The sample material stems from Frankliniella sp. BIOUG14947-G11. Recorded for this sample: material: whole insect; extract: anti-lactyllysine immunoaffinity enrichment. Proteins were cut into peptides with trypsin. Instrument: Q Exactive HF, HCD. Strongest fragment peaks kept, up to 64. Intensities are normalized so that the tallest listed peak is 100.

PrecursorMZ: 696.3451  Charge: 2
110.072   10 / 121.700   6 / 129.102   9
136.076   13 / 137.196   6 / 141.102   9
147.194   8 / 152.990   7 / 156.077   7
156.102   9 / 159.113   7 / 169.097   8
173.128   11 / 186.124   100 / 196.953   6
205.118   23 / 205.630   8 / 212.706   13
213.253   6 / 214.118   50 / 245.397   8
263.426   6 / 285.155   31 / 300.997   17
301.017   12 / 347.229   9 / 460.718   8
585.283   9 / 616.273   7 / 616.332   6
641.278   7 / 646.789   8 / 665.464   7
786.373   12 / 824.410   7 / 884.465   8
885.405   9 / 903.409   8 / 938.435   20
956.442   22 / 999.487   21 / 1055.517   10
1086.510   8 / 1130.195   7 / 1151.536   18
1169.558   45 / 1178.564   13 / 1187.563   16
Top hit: NVAVYHK(+72.02)DSTVS
Confidence: 90%
Mods: lactylation on K7
Error: +2.0 ppm
Backbone bonds with an ion: 6 of 11
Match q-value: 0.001
Measured neutral mass: 1390.676 Da
Peptide ends: one end was not made by the enzyme
Residues whose order the peaks leave open: N1-V2, V4-K7, V11-S12
Fragment ions: 186.124 [a2] | 214.118 [b2] | 1169.558 [b10-H2O] | 285.155 [b3] | 205.118 [y2] | 999.487 [b8] | 1187.563 [b10] | 1178.564 [y10] | 136.076 [immonium Y] | 110.072 [immonium H] | 585.283 [b10-H2O(2+)] | 884.465 [b7] | 1086.510 [b9] | 616.273 [internal-YHK(+72.02)D]